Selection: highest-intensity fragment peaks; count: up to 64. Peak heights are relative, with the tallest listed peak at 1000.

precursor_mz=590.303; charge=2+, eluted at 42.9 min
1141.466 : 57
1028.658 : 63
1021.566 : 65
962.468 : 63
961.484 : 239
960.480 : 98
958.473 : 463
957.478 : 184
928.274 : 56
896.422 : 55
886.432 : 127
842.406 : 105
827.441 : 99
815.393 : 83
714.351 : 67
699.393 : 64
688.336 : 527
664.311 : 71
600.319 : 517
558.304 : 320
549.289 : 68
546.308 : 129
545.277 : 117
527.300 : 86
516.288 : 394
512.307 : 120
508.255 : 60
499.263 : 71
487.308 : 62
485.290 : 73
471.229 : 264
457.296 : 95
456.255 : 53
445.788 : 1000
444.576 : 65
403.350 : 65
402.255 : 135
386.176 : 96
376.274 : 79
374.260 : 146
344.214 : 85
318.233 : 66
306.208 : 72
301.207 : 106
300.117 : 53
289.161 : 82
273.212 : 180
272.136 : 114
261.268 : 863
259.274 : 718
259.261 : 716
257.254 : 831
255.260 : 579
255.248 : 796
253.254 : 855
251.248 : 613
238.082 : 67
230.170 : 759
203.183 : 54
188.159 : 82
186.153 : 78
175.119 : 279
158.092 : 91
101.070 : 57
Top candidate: [+229.1629]-ATM[+15.9949]DINNR
Estimated probability: 0.90
Alternatives: none
PTMs: a TMT 6/10/11-plex tag on the N-terminus and oxidation on M3
Chemical formula: C44[13C]4H83N14[15N]O17S
Calculated mass: 1178.5917 Da
Share of listed intensity explained: 26%
Bond coverage: 6 of 7
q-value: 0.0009
Assignments: y1-NH3 (158.092), y1 (175.119), intact tag (230.170), y2-NH3 (272.136), a1 (273.212), y2 (289.161), b1 (301.207), a2 (374.260), y3-NH3 (386.176), b2 (402.255), b3-CH4SO (485.290), y4-NH3 (499.263), y4 (516.288), b3 (549.289), precursor-CH4SO++ (558.304), b4-CH4SO (600.319), b4 (664.311), y6-CH4SO (714.351), y7-CH4SO (815.393), b6-CH4SO (827.441)

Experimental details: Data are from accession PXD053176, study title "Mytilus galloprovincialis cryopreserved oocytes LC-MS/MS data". Species of origin: Mytilus galloprovincialis. Recorded for this sample: material: oocytes; multiplexed conditions: seawater control, DMSO 1.5 M, ethylene glycol 1.5 M, each cryoprotectant with flash freezing or monitored slow freezing; fraction: 3. Proteins were digested with trypsin. What were the spectra measured on? LTQ Orbitrap Elite.